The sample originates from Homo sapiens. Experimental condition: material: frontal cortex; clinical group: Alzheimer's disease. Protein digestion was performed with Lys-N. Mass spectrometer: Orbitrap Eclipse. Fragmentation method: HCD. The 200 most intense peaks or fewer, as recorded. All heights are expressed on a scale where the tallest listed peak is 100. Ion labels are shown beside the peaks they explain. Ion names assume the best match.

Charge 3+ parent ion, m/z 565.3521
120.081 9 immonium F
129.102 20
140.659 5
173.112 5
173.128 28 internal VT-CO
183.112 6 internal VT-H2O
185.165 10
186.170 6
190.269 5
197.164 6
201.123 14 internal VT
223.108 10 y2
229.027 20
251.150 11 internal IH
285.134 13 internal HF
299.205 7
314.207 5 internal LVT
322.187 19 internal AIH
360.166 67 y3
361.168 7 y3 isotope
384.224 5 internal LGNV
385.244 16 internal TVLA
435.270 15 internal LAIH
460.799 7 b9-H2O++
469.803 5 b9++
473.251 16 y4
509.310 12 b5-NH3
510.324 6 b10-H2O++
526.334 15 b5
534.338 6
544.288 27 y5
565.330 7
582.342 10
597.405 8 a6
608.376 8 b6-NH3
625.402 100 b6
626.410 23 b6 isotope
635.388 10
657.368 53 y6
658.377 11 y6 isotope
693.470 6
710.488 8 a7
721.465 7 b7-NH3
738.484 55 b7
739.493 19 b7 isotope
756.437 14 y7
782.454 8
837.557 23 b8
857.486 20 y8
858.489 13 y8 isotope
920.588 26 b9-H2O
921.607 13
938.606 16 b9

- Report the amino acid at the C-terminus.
  That is glycine (G).

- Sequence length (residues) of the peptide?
  16 residues in total.

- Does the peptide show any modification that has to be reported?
  No modifications to list.

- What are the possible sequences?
    KLLGNVLVTVLAIHFG, 99%